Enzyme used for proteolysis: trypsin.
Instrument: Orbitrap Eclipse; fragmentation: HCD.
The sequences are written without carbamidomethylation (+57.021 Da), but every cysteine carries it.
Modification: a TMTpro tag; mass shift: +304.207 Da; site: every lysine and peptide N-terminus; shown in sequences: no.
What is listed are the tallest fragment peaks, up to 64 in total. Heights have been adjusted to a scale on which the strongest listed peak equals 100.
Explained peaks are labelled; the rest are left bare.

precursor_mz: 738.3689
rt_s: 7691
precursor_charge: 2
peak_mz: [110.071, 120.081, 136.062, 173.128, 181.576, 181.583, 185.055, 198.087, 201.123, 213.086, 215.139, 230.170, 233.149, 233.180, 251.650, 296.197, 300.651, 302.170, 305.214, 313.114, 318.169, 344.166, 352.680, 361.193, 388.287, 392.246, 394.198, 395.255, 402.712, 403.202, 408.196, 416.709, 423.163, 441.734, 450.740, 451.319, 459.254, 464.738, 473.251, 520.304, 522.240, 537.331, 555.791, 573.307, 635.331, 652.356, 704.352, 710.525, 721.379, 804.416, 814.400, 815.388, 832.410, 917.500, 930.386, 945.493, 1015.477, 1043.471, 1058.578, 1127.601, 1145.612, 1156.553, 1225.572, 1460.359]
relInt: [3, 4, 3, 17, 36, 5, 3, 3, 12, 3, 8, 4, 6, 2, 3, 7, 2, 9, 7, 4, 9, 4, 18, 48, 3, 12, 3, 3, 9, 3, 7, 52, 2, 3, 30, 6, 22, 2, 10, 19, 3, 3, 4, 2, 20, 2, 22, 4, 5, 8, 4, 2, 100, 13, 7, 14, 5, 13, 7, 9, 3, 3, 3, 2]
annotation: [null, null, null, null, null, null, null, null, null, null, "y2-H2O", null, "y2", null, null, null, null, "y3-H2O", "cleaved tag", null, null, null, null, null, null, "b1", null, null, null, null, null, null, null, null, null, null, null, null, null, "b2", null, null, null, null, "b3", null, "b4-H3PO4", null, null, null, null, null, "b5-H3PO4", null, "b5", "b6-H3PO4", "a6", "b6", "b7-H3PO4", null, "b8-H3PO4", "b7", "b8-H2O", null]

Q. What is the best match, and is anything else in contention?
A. SQDS[+79.9663]QILSLT [99%]

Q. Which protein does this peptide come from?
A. G-protein coupled receptor 35 (Gpr35, Q9ES90), residues 298 to 307.